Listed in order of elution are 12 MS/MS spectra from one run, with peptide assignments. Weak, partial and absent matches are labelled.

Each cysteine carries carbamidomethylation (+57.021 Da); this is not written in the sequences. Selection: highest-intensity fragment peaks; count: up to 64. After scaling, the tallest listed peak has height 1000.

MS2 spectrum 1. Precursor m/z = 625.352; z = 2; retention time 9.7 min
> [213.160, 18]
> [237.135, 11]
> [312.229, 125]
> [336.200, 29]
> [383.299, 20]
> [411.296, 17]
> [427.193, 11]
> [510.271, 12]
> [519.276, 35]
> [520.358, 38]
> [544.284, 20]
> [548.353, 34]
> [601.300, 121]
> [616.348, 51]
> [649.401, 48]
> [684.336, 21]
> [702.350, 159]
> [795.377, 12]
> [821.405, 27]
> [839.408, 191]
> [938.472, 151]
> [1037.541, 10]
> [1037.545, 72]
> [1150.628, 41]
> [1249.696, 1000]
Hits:
1. VLVVHTGPGNTR, probability 99%
Intensity explained: 99% | Bond coverage: 7 of 11 | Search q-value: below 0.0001 | Order not fixed by the main ion series: P8-R12
Ions assigned:
m/z 544.284: y5
m/z 601.300: y6
m/z 702.350: y7
m/z 839.408: y8
m/z 938.472: y9
m/z 1037.545: y10
m/z 519.276: y10²⁺
m/z 1150.628: y11
m/z 213.160: b2
m/z 312.229: b3
m/z 411.296: b4
m/z 548.353: b5
m/z 649.401: b6
m/z 684.336: y7-H2O
m/z 821.405: y8-H2O
m/z 510.271: y10-H2O²⁺
m/z 383.299: a4
m/z 520.358: a5
m/z 616.348: parent-H2O²⁺
m/z 1249.696: parent
m/z 237.135: internal VH
m/z 336.200: internal VVH

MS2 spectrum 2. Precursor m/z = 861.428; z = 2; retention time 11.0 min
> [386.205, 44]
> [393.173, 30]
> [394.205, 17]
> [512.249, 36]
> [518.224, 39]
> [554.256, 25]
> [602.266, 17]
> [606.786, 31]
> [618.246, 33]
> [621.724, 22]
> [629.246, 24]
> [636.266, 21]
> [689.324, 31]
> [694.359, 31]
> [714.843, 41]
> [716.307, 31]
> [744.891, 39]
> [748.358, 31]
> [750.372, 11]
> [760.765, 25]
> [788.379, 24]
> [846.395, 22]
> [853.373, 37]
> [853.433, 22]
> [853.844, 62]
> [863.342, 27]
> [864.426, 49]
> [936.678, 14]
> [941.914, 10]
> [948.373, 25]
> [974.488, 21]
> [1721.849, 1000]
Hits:
1. YATGQDPLKPCGSVTK, probability 90%
Intensity explained: 63% | Bond coverage: 5 of 15 | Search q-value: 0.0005 | Order not fixed by the main ion series: Y1-G4, Q5-D6, P7-L8, P10-T15
Ions assigned:
m/z 748.358: y7
m/z 393.173: b4
m/z 636.266: b6
m/z 846.395: b8
m/z 974.488: b9
m/z 788.379: b15²⁺
m/z 618.246: b6-H2O
m/z 1721.849: parent

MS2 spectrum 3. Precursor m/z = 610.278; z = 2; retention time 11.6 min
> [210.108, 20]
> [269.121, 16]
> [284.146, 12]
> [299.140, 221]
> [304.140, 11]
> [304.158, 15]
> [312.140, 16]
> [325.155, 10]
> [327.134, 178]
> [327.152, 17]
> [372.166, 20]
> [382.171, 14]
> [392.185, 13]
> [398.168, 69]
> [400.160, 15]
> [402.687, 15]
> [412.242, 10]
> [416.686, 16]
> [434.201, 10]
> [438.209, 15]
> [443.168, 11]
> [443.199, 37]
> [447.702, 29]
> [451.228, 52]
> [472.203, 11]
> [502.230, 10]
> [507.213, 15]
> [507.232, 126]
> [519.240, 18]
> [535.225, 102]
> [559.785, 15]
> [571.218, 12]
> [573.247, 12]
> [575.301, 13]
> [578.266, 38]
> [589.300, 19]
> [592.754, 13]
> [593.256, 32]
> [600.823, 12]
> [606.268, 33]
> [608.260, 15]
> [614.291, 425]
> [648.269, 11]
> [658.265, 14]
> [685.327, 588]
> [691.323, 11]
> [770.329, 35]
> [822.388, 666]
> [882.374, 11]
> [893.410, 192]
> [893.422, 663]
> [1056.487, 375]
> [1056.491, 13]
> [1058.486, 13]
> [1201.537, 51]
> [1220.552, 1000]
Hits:
1. YYAHAYFER, probability 99%
Intensity explained: 61% | Bond coverage: 7 of 8 | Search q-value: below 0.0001 | Order not fixed by the main ion series: E8-R9
Ions assigned:
m/z 304.158: y2
m/z 451.228: y3
m/z 614.291: y4
m/z 685.327: y5
m/z 822.388: y6
m/z 893.422: y7
m/z 1056.491: y8
m/z 327.134: b2
m/z 398.168: b3
m/z 535.225: b4
m/z 606.268: b5
m/z 434.201: y3-NH3
m/z 402.687: y6-H2O²⁺
m/z 438.209: y7-H2O²⁺
m/z 299.140: a2
m/z 507.232: a4
m/z 578.266: a5
m/z 372.166: internal YAH
m/z 443.199: internal YAHA

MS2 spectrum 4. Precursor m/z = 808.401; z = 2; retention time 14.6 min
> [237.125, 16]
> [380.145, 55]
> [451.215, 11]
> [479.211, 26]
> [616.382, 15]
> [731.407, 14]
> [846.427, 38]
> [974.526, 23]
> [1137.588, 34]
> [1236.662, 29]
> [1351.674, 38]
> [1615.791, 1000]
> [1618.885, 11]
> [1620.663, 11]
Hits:
1. TYDVYKDDTLLNR, probability 99%
Intensity explained: 98% | Bond coverage: 7 of 12 | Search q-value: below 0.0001 | Order not fixed by the main ion series: T1-Y2, T9-R13
Ions assigned:
m/z 616.382: y5
m/z 731.407: y6
m/z 846.427: y7
m/z 974.526: y8
m/z 1137.588: y9
m/z 1236.662: y10
m/z 1351.674: y11
m/z 380.145: b3
m/z 479.211: b4
m/z 237.125: a2
m/z 451.215: a4
m/z 1615.791: parent

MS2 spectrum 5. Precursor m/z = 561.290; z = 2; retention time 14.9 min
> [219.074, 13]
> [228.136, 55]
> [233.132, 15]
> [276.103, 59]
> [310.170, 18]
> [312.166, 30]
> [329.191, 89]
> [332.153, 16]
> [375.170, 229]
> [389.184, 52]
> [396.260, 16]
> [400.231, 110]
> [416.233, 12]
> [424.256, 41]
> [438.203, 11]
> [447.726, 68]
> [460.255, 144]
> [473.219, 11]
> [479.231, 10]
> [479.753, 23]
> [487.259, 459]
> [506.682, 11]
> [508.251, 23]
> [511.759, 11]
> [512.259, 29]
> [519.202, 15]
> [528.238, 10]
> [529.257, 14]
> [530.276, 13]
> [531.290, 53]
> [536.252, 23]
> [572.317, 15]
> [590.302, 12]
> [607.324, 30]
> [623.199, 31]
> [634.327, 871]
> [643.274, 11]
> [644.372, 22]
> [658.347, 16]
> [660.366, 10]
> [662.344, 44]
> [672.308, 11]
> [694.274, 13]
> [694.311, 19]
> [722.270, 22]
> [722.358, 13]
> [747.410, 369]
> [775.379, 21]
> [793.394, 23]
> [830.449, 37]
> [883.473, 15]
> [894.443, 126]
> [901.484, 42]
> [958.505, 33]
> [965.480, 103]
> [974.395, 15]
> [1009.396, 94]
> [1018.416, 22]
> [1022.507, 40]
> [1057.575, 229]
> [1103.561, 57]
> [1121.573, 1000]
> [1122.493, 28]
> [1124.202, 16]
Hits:
1. VGAM(+15.99)IFSAPGR, probability 99%
Intensity explained: 76% | Bond coverage: 8 of 10 | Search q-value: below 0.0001 | Order not fixed by the main ion series: P9-R11
Ions assigned:
m/z 329.191: y3
m/z 400.231: y4
m/z 487.259: y5
m/z 634.327: y6
m/z 747.410: y7
m/z 894.443: y8
m/z 447.726: y8²⁺
m/z 965.480: y9
m/z 1022.507: y10
m/z 511.759: y10²⁺
m/z 228.136: b3
m/z 375.170: b4
m/z 722.358: b7
m/z 793.394: b8
m/z 312.166: y3-NH3
m/z 830.449: y8-CH4SO
m/z 901.484: y9-CH4SO
m/z 958.505: y10-CH4SO
m/z 424.256: b5-CH4SO
m/z 775.379: b8-H2O
m/z 1121.573: parent
m/z 276.103: internal GAM(+15.99)
m/z 389.184: internal GAM(+15.99)I
m/z 479.231: internal AM(+15.99)IF

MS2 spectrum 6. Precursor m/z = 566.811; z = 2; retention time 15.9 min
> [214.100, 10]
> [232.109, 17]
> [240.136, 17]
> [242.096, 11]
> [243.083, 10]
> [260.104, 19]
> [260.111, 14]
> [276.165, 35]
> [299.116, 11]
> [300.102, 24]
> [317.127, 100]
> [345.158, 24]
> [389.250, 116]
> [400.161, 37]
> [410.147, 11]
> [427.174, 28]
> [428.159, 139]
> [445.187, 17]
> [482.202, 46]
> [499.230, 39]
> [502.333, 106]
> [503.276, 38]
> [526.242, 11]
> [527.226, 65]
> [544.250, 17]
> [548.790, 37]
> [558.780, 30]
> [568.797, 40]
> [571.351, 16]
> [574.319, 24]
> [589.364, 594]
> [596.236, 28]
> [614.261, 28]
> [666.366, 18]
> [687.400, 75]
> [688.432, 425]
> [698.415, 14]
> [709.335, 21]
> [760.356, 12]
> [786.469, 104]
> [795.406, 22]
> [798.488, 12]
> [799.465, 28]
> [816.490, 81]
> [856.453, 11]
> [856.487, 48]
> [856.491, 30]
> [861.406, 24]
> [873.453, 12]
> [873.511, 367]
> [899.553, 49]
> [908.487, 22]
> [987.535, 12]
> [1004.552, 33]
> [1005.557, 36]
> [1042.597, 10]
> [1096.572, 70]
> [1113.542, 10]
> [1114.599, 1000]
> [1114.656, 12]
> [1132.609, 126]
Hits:
1. QMGQVSLLTR, probability 99%
Intensity explained: 56% | Bond coverage: 8 of 9 | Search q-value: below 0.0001 | Order not fixed by the main ion series: T9-R10
Ions assigned:
m/z 276.165: y2
m/z 389.250: y3
m/z 502.333: y4
m/z 589.364: y5
m/z 688.432: y6
m/z 816.490: y7
m/z 873.511: y8
m/z 1004.552: y9
m/z 260.104: b2
m/z 317.127: b3
m/z 445.187: b4
m/z 544.250: b5
m/z 571.351: y5-H2O
m/z 799.465: y7-NH3
m/z 856.487: y8-NH3
m/z 242.096: b2-H2O
m/z 299.116: b3-H2O
m/z 300.102: b3-NH3
m/z 427.174: b4-H2O
m/z 428.159: b4-NH3
m/z 526.242: b5-H2O
m/z 527.226: b5-NH3
m/z 614.261: b6-NH3
m/z 232.109: a2
m/z 1132.609: parent
m/z 1005.557: y9+i
Looks chimeric with: ACIVLEQGLK [z=2] - b3 345.158, y5 574.319, y6 687.400, y7 786.469, y8 899.553

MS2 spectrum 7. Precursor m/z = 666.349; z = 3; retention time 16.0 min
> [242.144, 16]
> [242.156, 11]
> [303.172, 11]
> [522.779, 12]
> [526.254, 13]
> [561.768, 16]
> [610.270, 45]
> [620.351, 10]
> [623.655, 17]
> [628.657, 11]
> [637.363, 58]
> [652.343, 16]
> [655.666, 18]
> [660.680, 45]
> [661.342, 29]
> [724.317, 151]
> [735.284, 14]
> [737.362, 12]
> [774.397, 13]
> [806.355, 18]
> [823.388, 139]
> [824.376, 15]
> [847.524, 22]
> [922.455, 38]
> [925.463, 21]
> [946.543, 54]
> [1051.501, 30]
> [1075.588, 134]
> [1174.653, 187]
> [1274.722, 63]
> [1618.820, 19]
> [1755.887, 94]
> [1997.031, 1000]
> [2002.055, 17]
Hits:
1. IQHKPGTLAEVVNCFQR, probability 99%
Intensity explained: 88% | Bond coverage: 11 of 16 | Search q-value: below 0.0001 | Order not fixed by the main ion series: K4-L8, Q16-R17
Ions assigned:
m/z 303.172: y2
m/z 610.270: y4
m/z 724.317: y5
m/z 823.388: y6
m/z 922.455: y7
m/z 1051.501: y8
m/z 526.254: y8²⁺
m/z 561.768: y9²⁺
m/z 1618.820: y14
m/z 1755.887: y15
m/z 628.657: y16³⁺
m/z 946.543: b9
m/z 1075.588: b10
m/z 1174.653: b11
m/z 637.363: b12²⁺
m/z 774.397: b14²⁺
m/z 806.355: y6-NH3
m/z 737.362: y13-NH3²⁺
m/z 660.680: parent-NH3³⁺
m/z 1997.031: parent

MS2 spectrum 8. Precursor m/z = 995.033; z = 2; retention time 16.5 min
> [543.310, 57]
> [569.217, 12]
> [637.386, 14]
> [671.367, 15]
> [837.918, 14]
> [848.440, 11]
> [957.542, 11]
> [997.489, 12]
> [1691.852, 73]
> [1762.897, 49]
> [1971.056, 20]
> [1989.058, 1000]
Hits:
1. IIAPEISGHDATLQPAIDK, probability 90%
Intensity explained: 95% | Bond coverage: 5 of 18 | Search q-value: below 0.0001 | Order not fixed by the main ion series: P4-I6, S7-L13, P15-K19
Ions assigned:
m/z 543.310: y5
m/z 671.367: y6
m/z 1691.852: y16
m/z 1762.897: y17
m/z 637.386: b6
m/z 837.918: y16-NH3²⁺
m/z 1989.058: parent

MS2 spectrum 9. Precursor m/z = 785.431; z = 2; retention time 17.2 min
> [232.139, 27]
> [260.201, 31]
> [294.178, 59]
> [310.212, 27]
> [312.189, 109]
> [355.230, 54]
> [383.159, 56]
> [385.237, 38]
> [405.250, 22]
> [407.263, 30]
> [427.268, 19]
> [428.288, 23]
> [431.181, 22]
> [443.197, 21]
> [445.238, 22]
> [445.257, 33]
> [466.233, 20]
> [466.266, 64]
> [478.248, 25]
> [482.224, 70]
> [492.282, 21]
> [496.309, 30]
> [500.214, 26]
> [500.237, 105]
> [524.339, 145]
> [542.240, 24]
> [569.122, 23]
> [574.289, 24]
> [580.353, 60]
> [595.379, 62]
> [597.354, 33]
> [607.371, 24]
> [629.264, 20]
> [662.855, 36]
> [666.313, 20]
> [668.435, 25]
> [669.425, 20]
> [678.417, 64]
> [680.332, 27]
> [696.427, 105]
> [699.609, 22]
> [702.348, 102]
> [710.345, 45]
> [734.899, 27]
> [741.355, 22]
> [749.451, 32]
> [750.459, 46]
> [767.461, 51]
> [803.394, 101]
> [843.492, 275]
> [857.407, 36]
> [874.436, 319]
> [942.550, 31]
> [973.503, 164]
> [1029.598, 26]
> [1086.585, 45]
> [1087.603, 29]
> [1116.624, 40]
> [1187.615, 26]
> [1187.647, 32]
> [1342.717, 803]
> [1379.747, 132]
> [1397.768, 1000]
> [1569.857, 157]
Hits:
1. TAPITLVATQEVNGR, probability 99%
Intensity explained: 56% | Bond coverage: 10 of 14 | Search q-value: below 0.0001 | Order not fixed by the main ion series: P3-I4, E11-N13, G14-R15
Ions assigned:
m/z 232.139: y2
m/z 574.289: y5
m/z 702.348: y6
m/z 803.394: y7
m/z 874.436: y8
m/z 973.503: y9
m/z 1086.585: y10
m/z 1187.647: y11
m/z 1397.768: y13
m/z 734.899: y14²⁺
m/z 597.354: b6
m/z 696.427: b7
m/z 767.461: b8
m/z 857.407: y8-NH3
m/z 478.248: y9-H2O²⁺
m/z 1379.747: y13-H2O
m/z 466.266: b5-H2O
m/z 678.417: b7-H2O
m/z 749.451: b8-H2O
m/z 668.435: a7
m/z 1569.857: parent
m/z 294.178: internal PIT-H2O
m/z 312.189: internal PIT
m/z 524.339: internal PITLV
m/z 595.379: internal PITLVA

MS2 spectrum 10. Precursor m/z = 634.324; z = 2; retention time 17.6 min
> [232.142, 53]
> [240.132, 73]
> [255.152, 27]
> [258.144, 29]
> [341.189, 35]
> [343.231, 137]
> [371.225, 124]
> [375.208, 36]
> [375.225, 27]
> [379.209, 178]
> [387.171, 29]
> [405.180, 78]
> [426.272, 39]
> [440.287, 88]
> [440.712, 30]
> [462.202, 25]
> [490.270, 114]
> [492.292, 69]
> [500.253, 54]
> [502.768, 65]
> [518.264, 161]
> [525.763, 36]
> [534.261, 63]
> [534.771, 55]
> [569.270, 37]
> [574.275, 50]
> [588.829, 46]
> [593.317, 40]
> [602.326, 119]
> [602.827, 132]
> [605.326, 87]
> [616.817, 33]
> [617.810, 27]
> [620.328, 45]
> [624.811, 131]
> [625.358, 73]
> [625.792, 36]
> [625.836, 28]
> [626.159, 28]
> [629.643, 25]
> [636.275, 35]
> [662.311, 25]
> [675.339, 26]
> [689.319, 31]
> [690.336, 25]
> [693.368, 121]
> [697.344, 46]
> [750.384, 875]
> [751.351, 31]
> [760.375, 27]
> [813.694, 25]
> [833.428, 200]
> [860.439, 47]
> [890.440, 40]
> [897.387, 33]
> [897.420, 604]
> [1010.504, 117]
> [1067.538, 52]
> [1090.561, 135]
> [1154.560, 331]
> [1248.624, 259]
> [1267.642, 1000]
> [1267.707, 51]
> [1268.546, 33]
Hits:
1. LSGLM(+15.99)GSNIFGR, probability 99%
Intensity explained: 73% | Bond coverage: 10 of 11 | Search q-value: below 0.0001 | Order not fixed by the main ion series: G11-R12
Ions assigned:
m/z 232.142: y2
m/z 379.209: y3
m/z 492.292: y4
m/z 693.368: y6
m/z 750.384: y7
m/z 897.420: y8
m/z 1010.504: y9
m/z 1067.538: y10
m/z 534.261: y10²⁺
m/z 1154.560: y11
m/z 258.144: b3
m/z 371.225: b4
m/z 518.264: b5
m/z 662.311: b7
m/z 833.428: y8-CH4SO
m/z 525.763: y10-NH3²⁺
m/z 1090.561: y11-CH4SO
m/z 569.270: y11-NH3²⁺
m/z 240.132: b3-H2O
m/z 500.253: b5-H2O
m/z 343.231: a4
m/z 490.270: a5
m/z 602.326: parent-CH4SO²⁺
m/z 1267.642: parent
m/z 405.180: internal SGLM(+15.99)
m/z 602.827: parent-CH4SO²⁺+i

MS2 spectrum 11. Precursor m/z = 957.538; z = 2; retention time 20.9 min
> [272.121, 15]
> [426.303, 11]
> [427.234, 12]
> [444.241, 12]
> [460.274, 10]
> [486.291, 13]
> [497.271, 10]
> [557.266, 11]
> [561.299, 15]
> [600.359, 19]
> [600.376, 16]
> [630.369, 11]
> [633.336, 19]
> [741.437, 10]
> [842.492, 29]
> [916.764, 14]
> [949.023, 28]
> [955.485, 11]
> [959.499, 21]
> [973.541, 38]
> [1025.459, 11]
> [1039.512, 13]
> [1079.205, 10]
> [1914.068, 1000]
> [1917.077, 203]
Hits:
1. KIDSALLTMPVIGNVQSK, probability 60%
2. none of these, probability 40%
Ions assigned:
m/z 444.241: b4
m/z 741.437: b7
m/z 842.492: b8
m/z 973.541: b9
m/z 497.271: b5-H2O
m/z 949.023: parent-NH3²⁺
m/z 1914.068: parent

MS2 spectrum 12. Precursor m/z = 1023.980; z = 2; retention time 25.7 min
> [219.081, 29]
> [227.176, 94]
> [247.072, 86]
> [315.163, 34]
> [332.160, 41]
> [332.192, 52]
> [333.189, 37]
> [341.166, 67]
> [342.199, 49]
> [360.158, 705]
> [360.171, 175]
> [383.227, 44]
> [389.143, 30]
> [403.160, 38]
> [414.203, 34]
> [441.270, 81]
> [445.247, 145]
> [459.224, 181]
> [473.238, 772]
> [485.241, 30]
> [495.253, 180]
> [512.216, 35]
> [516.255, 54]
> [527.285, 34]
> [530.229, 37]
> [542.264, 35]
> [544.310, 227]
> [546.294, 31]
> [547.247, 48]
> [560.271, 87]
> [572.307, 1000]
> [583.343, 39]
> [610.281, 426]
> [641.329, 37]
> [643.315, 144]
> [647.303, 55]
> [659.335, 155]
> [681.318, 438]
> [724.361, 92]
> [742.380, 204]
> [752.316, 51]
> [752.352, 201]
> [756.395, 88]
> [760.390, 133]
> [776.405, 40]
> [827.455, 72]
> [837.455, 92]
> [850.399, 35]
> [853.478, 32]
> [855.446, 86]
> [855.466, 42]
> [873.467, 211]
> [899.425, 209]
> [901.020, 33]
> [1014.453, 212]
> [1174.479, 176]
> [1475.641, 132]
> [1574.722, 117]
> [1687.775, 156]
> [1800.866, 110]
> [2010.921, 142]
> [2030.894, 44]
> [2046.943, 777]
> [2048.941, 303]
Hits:
1. MDILVSTLCDFAADYQGK, probability 99%
Intensity explained: 76% | Bond coverage: 14 of 17 | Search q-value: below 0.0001 | Order not fixed by the main ion series: M1-D2, Q16-K18
Ions assigned:
m/z 332.192: y3
m/z 495.253: y4
m/z 610.281: y5
m/z 681.318: y6
m/z 752.352: y7
m/z 899.425: y8
m/z 1014.453: y9
m/z 1174.479: y10
m/z 1475.641: y13
m/z 1574.722: y14
m/z 1687.775: y15
m/z 1800.866: y16
m/z 247.072: b2
m/z 360.158: b3
m/z 473.238: b4
m/z 572.307: b5
m/z 659.335: b6
m/z 760.390: b7
m/z 873.467: b8
m/z 315.163: y3-NH3
m/z 641.329: b6-H2O
m/z 742.380: b7-H2O
m/z 855.466: b8-H2O
m/z 219.081: a2
m/z 332.160: a3
m/z 445.247: a4
m/z 544.310: a5
m/z 2046.943: parent
m/z 227.176: internal IL
m/z 342.199: internal DIL
m/z 441.270: internal DILV

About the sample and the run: Organism of origin: Akkermansia muciniphila ATCC BAA-835. Experimental condition: strain: ATCC BAA-835; treatment: monoculture; medium: BHI base medium; material: cell pellet; time: 24 h. Proteins were cut into peptides with trypsin. Measurements were performed with timsTOF Pro as the instrument.